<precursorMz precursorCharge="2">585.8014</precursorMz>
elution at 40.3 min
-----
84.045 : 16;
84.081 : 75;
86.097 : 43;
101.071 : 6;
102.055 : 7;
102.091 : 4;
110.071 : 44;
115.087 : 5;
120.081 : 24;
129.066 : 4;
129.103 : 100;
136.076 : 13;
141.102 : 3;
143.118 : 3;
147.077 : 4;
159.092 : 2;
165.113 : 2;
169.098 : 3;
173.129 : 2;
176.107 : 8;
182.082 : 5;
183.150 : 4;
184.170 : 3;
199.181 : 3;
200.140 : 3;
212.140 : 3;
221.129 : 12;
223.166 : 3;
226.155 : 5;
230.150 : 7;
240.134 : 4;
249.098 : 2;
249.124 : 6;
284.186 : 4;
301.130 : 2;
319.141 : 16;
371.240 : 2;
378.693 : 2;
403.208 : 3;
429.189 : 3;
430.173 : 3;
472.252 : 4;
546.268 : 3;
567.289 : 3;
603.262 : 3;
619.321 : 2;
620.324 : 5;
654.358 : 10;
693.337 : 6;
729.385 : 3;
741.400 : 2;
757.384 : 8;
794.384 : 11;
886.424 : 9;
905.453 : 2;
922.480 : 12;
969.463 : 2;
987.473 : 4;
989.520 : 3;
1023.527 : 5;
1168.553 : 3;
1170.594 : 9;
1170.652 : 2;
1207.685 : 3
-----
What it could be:
1. FTKTFVQHY (99%)
Elemental formula: C57H79N13O14 | Calculated monoisotopic mass: 1169.5869 Da | Mass error: +1.1 ppm | Intensity explained: 48% | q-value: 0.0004 | Protein's organism: Homo sapiens | Order not fixed by the main ion series: V6-Q7
Fragment assignments: {"y1": 182.082, "y2": 319.141, "y4": 546.268, "y5": 693.337, "y6": 794.384, "y7": 922.480, "y8": 1023.527, "b2": 249.124, "b8": 989.520, "y2-H2O": 301.130, "y3-H2O": 429.189, "y3-NH3": 430.173, "y7-NH3": 905.453, "a2": 221.129, "precursor": 1170.594, "Q-NH3 immonium": 84.045, "K-NH3 immonium": 84.081, "Q immonium": 101.071, "H immonium": 110.071, "F immonium": 120.081, "Y immonium": 136.076}

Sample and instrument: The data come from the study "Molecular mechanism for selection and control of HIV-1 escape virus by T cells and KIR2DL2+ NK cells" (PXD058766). The study's record names Homo sapiens and Human immunodeficiency virus 1. Enzyme field: none; sample not digested. The spectra were recorded on Q Exactive HF.